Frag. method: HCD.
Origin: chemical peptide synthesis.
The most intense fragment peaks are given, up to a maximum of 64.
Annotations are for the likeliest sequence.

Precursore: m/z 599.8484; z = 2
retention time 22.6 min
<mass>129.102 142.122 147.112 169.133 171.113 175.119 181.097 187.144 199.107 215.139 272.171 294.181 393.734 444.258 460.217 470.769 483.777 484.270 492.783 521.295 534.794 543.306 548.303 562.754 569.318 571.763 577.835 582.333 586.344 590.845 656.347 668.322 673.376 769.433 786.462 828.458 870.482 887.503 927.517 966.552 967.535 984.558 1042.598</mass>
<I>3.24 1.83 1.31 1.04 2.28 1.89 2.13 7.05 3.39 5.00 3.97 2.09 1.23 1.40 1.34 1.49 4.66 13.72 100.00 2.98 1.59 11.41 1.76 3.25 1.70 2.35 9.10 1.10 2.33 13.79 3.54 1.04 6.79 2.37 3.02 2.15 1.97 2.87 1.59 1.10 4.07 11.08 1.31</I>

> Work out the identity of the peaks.
y9++ 492.783, precursor-H2O++ 590.845, y9-NH3++ 484.270, y10++ 543.306, y9 984.558, a2 187.144, y6 673.376, b2 215.139, y9-H2O++ 483.777, y9-NH3 967.535, y2 272.171, y6-NH3 656.347, internal TP 199.107, y7 786.462, y8 887.503, y7-NH3 769.433, y5 586.344, internal TP-CO 171.113, internal TP-H2O 181.097, b3-H2O 294.181, y8-NH3 870.482, y1 175.119, y5-NH3 569.318, b9 927.517, y10-NH3++ 534.794, y8++ 444.258, y7++ 393.734, y9-H2O 966.552

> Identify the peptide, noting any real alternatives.
  LTPTLSSARPR: 0.99

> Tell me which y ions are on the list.
y1, y2, y5, y6, y7, y8, y9 and y10.